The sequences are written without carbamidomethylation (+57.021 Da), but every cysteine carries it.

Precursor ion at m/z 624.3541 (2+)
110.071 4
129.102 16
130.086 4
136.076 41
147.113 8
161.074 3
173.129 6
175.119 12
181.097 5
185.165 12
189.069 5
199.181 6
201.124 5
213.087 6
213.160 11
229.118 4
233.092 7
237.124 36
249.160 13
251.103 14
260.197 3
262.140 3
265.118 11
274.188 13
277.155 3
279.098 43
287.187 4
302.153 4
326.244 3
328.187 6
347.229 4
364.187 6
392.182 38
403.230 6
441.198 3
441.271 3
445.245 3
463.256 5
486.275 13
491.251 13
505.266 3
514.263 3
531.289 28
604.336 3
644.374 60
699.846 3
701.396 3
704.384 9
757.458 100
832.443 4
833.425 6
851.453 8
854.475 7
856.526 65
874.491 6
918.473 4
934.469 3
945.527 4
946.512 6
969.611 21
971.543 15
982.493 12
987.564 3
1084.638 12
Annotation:
y8	856.526
b2	279.098
imm. Y	136.076
b3	392.182
y9	969.611
a2	251.103
y1	175.119
y10	1084.638
a3	364.187
Peptide: YDIPIIISSAR [90%]
Mods: none; Theoretical neutral mass: 1246.6921 Da; Precursor mass error: +1.2 ppm; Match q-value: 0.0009; Neutral mass: 1246.694 Da

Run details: The study's record names Sulfurospirillum multivorans and Sulfurospirillum cavolei NBRC 109482. The sample: material: cells; extract: crude extract, short SDS gel cleanup. Enzyme: trypsin. Instrument: Orbitrap Fusion (fragmentation by HCD).